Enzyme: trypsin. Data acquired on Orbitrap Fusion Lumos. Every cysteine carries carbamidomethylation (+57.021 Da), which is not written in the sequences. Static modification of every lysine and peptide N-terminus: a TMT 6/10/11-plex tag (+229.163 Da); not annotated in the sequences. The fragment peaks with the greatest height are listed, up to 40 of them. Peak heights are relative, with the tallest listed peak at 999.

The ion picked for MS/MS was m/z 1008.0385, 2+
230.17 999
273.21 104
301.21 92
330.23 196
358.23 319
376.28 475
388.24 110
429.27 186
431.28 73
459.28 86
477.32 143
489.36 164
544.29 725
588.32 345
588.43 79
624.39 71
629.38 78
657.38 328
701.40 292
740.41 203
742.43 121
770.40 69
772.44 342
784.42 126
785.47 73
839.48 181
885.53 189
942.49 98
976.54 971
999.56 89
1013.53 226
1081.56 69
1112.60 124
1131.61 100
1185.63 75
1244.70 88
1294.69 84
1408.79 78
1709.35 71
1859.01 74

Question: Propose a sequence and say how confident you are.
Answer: QADLM[Oxidation]VVAGTCFTK - 99%

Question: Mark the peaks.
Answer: intact tag at 230.17; b3 at 544.29; y1 at 376.28; b4 at 657.38; b1 at 358.23; y7 at 1013.53; b5-CH4SO at 740.41; a1 at 330.23; b2 at 429.27; b6-CH4SO at 839.48; y2 at 477.32; y4 at 784.42; y8 at 1112.60; y6 at 942.49; y10-CH4SO at 1294.69; a4 at 629.38; y3 at 624.39